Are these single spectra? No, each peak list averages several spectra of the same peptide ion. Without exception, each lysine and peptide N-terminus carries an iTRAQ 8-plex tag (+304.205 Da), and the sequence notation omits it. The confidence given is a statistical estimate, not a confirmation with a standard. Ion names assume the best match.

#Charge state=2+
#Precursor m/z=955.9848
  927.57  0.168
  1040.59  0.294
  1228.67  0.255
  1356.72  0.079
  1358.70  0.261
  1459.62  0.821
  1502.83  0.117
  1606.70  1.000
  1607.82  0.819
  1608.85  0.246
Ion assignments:
927.57 b5
1040.59 b6
1358.70 y11
1459.62 y12
1502.83 b10
Best candidate: FTMDQLVSEFAYR - 0.90
Modifications: only the fixed ones
Protein's organism: Arabidopsis thaliana
Order not shown by the fragments: M3-Q5, V7-F10, A11-R13

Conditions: Sample origin: Arabidopsis thaliana. Which fragmentation method? CID. Fragments were measured at unit resolution, so match them within 0.5 m/z.